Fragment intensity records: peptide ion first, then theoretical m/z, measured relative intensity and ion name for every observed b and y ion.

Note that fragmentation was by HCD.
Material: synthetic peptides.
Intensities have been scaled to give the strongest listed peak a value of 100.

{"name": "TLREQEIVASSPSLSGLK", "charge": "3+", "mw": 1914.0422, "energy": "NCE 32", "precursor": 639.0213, "mz": [757.384,701.419,870.468,875.483,946.520,351.213,788.451,969.536,435.738,379.196,1045.589,404.250,604.366,628.341,317.218,485.272,147.113,517.334,1040.573,215.139,371.240,828.434,394.729,520.790], "I": [100.0,80.0,78.0,54.0,54.0,26.0,25.0,22.0,20.0,19.0,19.0,14.0,11.0,11.0,8.0,8.0,7.0,7.0,7.0,6.0,6.0,5.0,4.0,1.0], "label": ["b(6)","y(7)","b(7)","y(9)","y(10)","y(7)++","y(8)","b(8)","b(7)++","b(6)++","y(11)","y(4)","y(6)","b(5)","y(3)","b(8)++","y(1)","y(5)","b(9)","b(2)","b(3)","b(16)++","y(8)++","b(9)++"]}

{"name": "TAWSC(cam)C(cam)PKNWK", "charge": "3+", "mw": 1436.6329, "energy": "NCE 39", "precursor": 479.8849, "mz": [672.383,147.113,173.092,447.235,1079.476,333.192,832.413,416.710,540.242,496.726,575.330,992.444], "I": [100.0,89.0,66.0,42.0,31.0,28.0,27.0,13.0,13.0,12.0,10.0,10.0], "label": ["y(5)","y(1)","b(2)","y(3)","y(8)","y(2)","y(6)","y(6)++","y(8)++","y(7)++","y(4)","y(7)"]}

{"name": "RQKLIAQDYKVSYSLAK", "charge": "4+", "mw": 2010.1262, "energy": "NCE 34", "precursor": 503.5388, "mz": [668.361,147.113,477.280,413.262,767.430,218.150,526.346,263.677,686.859,418.266,581.329,529.798,639.430,622.859,320.219,651.340,448.266,743.401,587.311,331.234,558.812,285.167,953.553,895.525,448.598,672.393,710.467,419.767,576.329,1116.616,1173.615,355.737,1058.588,838.526,840.957,477.609,560.974,715.909,207.135,291.168,384.219,434.563,458.242,531.963], "I": [100.0,85.0,80.0,75.0,65.0,53.0,53.0,50.0,50.0,40.0,31.0,25.0,23.0,22.0,20.0,20.0,19.0,18.0,17.0,16.0,15.0,14.0,14.0,11.0,9.0,9.0,9.0,8.0,7.0,7.0,7.0,6.0,6.0,5.0,5.0,4.0,4.0,4.0,2.0,2.0,2.0,2.0,2.0,2.0], "label": ["y(6)","y(1)","b(8)++","b(3)","y(7)","y(2)","b(4)","b(4)++","y(12)++","y(4)","y(5)","y(9)++","b(5)","b(10)++","b(5)++","y(11)++","y(8)++","y(13)++","y(10)++","y(3)","b(9)++","b(2)","b(8)","y(8)","b(11)+++","b(11)++","b(6)","b(7)++","y(15)+++","b(9)","y(10)","b(6)++","y(9)","b(7)","b(14)++","b(12)+++","b(14)+++","b(12)++","b(3)++","y(5)++","y(7)++","y(11)+++","y(12)+++","b(13)+++"]}

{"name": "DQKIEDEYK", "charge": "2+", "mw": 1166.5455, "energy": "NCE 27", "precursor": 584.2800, "mz": [796.372,526.767,924.467,310.176,683.288,244.093,462.737,439.219,147.113,858.384,554.246,729.341,485.272,372.188,614.314,1021.447,429.696], "I": [100.0,84.8,69.6,60.7,51.9,45.6,44.3,22.8,21.5,21.5,19.0,19.0,17.7,12.7,10.1,7.6,2.5], "label": ["y(6)","y(8)++","y(7)","y(2)","y(5)","b(2)","y(7)++","y(3)","y(1)","b(7)","y(4)","b(6)","b(4)","b(3)","b(5)","b(8)","b(7)++"]}

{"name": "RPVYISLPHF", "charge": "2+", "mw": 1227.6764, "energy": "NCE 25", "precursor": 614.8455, "mz": [532.306,829.493,400.198,303.145,166.086,463.777,716.409,926.546,629.377,415.250,600.314,1072.583,513.282,516.293,353.230,358.708,713.398], "I": [100.0,82.0,66.0,14.0,11.0,10.0,8.0,7.0,6.0,5.0,5.0,3.0,2.0,2.0,1.0,1.0,1.0], "label": ["b(9)++","b(7)","y(3)","y(2)","y(1)","b(8)++","b(6)","b(8)","b(5)","b(7)++","y(5)","y(9)","y(4)","b(4)","b(3)","b(6)++","y(6)"]}

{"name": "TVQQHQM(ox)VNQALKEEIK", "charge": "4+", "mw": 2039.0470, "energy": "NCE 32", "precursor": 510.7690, "mz": [260.197,201.123,147.113,646.377,759.461,792.414,830.498,647.007,613.984,518.282,528.612,536.803,571.298,659.855,723.885,958.557,1072.600,380.234,586.338,389.239,415.753,605.785,856.443,329.182,479.782,541.756,551.279,594.299,826.415,869.393,1171.668,323.692,722.358,1082.505], "I": [100.0,89.2,75.7,56.7,56.7,48.7,45.9,37.8,35.1,32.4,24.3,21.6,16.2,16.2,16.2,16.2,16.2,13.5,13.5,10.8,10.8,8.1,8.1,5.4,5.4,5.4,5.4,5.4,5.4,5.4,5.4,2.7,2.7,2.7], "label": ["y(2)","b(2)","y(1)","y(5)","y(6)","y(13)++","y(7)","y(16)+++","y(15)+++","y(4)","y(13)+++","y(9)++","y(14)+++","y(11)++","y(12)++","y(8)","y(9)","y(6)++","y(10)++","y(3)","y(7)++","b(10)++","y(14)++","b(3)","y(8)++","b(9)++","b(14)+++","b(5)","b(14)++","b(7)","y(10)","y(5)++","b(6)","b(9)"]}

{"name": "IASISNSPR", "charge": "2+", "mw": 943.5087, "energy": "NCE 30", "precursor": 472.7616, "mz": [760.395,560.279,831.432,185.128,673.363,272.160,473.247,359.204,175.119,337.185], "I": [100.0,61.0,43.0,29.0,17.0,11.0,10.0,4.0,1.0,1.0], "label": ["y(7)","y(5)","y(8)","b(2)","y(6)","b(3)","y(4)","y(3)","y(1)","y(6)++"]}

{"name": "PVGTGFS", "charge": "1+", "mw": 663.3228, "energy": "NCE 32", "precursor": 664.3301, "mz": [254.150,197.128,355.198,559.287,468.209,412.219,253.118,567.277,411.187,310.140,106.050], "I": [100.0,84.0,79.0,57.0,46.0,39.0,36.0,25.0,20.0,15.0,3.0], "label": ["b(3)","b(2)","b(4)","b(6)","y(5)","b(5)","y(2)","y(6)","y(4)","y(3)","y(1)"]}

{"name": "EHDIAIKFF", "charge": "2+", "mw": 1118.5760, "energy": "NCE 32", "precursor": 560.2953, "mz": [566.257,267.109,382.136,313.155,441.250,166.086,679.341,495.220,477.756,495.774,853.482], "I": [100.0,89.0,69.0,67.0,63.0,53.0,46.0,37.0,22.0,22.0,19.0], "label": ["b(5)","b(2)","b(3)","y(2)","y(3)","y(1)","b(6)","b(4)","b(8)++","y(8)++","y(7)"]}

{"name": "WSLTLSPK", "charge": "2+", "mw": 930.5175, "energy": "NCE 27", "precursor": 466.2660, "mz": [745.445,658.413,545.329,244.166,331.198,274.119,444.282,147.113,273.168], "I": [100.0,78.0,51.0,46.0,37.0,20.0,14.0,5.0,1.0], "label": ["y(7)","y(6)","y(5)","y(2)","y(3)","b(2)","y(4)","y(1)","y(5)++"]}

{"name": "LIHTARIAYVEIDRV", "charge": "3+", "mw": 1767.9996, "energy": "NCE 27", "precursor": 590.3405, "mz": [771.923,703.394,364.234,631.341,652.870,438.774,520.306,227.175,502.298,730.409,828.465,893.473,274.187,569.840,365.708,634.362,1039.605], "I": [100.0,69.5,16.7,16.7,13.9,11.1,11.1,8.3,8.3,8.3,8.3,8.3,5.6,5.6,2.8,2.8,2.8], "label": ["y(13)++","y(12)++","b(3)","y(5)","y(11)++","b(8)++","b(9)++","b(2)","y(4)","y(6)","y(14)++","y(7)","y(2)","b(10)++","y(6)++","b(11)++","b(9)"]}

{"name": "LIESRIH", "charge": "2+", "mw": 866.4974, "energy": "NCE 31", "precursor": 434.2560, "mz": [641.337,754.421,512.294,156.077,227.175,377.714,599.351], "I": [100.0,26.0,25.0,10.0,7.0,7.0,4.0], "label": ["y(5)","y(6)","y(4)","y(1)","b(2)","y(6)++","b(5)"]}

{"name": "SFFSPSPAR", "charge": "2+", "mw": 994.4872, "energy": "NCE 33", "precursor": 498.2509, "mz": [527.294,761.394,614.326,235.108,175.119,264.150,343.209,382.176,430.241], "I": [100.0,91.2,85.3,58.8,27.9,22.1,11.8,11.8,10.3], "label": ["y(5)","y(7)","y(6)","b(2)","y(1)","y(5)++","y(3)","b(3)","y(4)"]}

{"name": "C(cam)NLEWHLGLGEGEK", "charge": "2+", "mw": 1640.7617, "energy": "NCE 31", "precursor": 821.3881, "mz": [689.346,275.081,939.489,802.430,1125.569,388.165,517.208,519.241,1254.611,333.177,840.346,147.113,953.430,1367.695,632.325,703.287,1123.535,563.288,684.351,1010.451,741.373,1309.599,276.155,462.219,1495.663,470.248,627.809,1180.557,1366.621], "I": [100.0,99.0,88.0,78.0,78.0,55.0,44.0,44.0,40.0,35.0,34.0,25.0,22.0,17.0,16.0,15.0,12.0,11.0,11.0,10.0,9.0,8.0,6.0,6.0,6.0,5.0,4.0,3.0,2.0], "label": ["y(7)","b(2)","y(9)","y(8)","y(10)","b(3)","b(4)","y(5)","y(11)","y(3)","b(6)","y(1)","b(7)","y(12)","y(6)","b(5)","b(9)","y(10)++","y(12)++","b(8)","y(13)++","b(11)","y(2)","y(4)","b(13)","y(9)++","y(11)++","b(10)","b(12)"]}